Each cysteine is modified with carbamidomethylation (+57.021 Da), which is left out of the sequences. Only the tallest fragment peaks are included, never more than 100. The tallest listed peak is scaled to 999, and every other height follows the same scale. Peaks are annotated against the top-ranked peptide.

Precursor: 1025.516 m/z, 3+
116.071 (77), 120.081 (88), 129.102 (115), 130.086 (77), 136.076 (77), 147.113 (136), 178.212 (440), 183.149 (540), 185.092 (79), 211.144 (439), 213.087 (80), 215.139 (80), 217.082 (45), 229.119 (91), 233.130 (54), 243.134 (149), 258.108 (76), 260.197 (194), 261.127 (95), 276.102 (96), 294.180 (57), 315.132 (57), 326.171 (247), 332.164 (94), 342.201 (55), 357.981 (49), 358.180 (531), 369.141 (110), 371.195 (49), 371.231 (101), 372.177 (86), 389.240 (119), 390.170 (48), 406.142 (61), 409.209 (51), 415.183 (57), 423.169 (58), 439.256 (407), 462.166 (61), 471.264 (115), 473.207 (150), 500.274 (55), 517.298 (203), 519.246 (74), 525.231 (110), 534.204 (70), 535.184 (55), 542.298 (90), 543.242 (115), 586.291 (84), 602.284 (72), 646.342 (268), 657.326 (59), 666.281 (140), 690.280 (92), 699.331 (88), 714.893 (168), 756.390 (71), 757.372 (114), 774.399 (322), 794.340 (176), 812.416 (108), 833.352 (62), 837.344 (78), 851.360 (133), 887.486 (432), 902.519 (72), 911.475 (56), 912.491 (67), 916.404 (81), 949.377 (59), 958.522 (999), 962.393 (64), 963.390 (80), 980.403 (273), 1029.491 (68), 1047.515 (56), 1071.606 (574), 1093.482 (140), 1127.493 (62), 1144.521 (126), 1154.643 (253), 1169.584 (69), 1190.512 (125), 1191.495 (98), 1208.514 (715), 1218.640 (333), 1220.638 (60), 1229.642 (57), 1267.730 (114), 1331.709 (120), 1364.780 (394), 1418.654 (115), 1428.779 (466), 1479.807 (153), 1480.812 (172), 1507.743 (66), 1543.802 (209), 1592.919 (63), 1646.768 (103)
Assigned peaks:
y1 +K: 147.113
y2 +L: 260.197
y3 +E: 389.240
y4 +Q: 517.298
y5 +E: 646.342
y6 +Q: 774.399
y7 +L: 887.486
y8 +A: 958.522
y9 +I: 1071.606
y10 +M(+15.99): 1218.640
y12 +PL: 1428.779
y12^2+: 714.893
y13 +D: 1543.802
b2 +LE: 243.134
b3 +E: 372.177
b4 +F: 519.246
b5 +M(+15.99): 666.281
b6 +Q: 794.340
b7 +G: 851.360
b8 +E: 980.403
b9 +L: 1093.482
b10 +D: 1208.514
b12 +PL: 1418.654
b14 +LD: 1646.768
y1-18: 129.102
y1-17: 130.086
y3-18: 371.231
y4-17: 500.274
y6-18: 756.390
y6-17: 757.372
y10-64: 1154.643
y11-64: 1267.730
y12-64: 1364.780
y13-64: 1479.807
b5-64: 602.284
b7-18: 833.352
b8-64: 916.404
b8-18: 962.393
b9-64: 1029.491
b10-64: 1144.521
b10-18: 1190.512
b10-17: 1191.495
a2: 215.139
int. PL-28: 183.149
int. DP-28: 185.092
int. PL: 211.144
int. DP: 213.087
int. LD: 229.119
int. LM(+15.99)-28: 233.130
int. QE: 258.108
int. LM(+15.99): 261.127
int. M(+15.99)Q: 276.102
int. QGE: 315.132
int. LDP: 326.171
int. M(+15.99)IA: 332.164
int. LLD: 342.201
int. PLM(+15.99): 358.180
int. LQE: 371.195
int. GELD: 415.183
int. FM(+15.99)Q: 423.169
int. LDPL: 439.256
int. M(+15.99)QGE: 462.166
int. PLM(+15.99)I: 471.264
int. DPLM(+15.99): 473.207
int. PLM(+15.99)IA: 542.298
imm. F: 120.081
y13-64 iso1: 1480.812
Sequences that fit:
#1 LEEFM(+15.99)QGELDPLLDPLM(+15.99)IALQEQELK (confidence 0.99)
PTMs: oxidation on M5 and oxidation on M17 | Theoretical neutral mass: 3073.5239 Da | Matched intensity: 82% | Backbone bonds with an ion: 22 of 25 | Precursor neutral mass: 3073.526 Da

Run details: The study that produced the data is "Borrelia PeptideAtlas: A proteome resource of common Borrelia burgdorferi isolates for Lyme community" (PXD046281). The sample derives from Borreliella burgdorferi.